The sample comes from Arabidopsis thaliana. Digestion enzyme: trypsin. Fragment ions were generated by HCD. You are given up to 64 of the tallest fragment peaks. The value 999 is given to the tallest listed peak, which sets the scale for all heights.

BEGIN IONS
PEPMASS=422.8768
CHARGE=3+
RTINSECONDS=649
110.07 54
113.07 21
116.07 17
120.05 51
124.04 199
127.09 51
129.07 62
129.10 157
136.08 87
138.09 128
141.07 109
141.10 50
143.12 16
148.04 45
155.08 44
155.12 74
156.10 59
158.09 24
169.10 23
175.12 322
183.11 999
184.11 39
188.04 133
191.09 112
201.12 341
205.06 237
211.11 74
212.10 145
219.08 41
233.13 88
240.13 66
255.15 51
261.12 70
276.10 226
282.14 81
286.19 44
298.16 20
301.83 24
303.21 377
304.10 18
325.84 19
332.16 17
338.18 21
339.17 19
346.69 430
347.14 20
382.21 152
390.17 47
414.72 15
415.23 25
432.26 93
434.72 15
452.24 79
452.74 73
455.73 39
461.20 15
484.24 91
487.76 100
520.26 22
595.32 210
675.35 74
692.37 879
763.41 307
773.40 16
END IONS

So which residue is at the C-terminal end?
That is arginine (R).

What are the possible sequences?
EVAGM[+15.9949]APYEKR, probability 99%

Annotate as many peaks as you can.
692.37  y5
346.69  y5 2+
303.21  y2
201.12  a2
175.12  y1
763.41  y6
205.06  internal GM[+15.9949]
276.10  internal AGM[+15.9949]
595.32  y4
382.21  y6 2+
191.09  internal M[+15.9949]A-CO
432.26  y3
484.24  y8 2+
233.13  internal PY-CO
136.08  immonium Y
282.14  b3-H2O
452.24  y8-CH4SO 2+
675.35  y5-NH3
211.11  b2-H2O
261.12  internal PY
129.07  internal AG
141.10  internal AP-CO
390.17  internal PYE
286.19  y2-NH3
219.08  internal M[+15.9949]A
455.73  y7 2+
415.23  y3-NH3
158.09  y1-NH3
169.10  internal AP
298.16  y4 2+
339.17  b4-H2O
332.16  internal APY
461.20  internal APYE

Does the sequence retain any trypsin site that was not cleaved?
Yes, 1: after K10.

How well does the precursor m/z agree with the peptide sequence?
The deviation from the calculated m/z of 422.8764 is +0.9 ppm.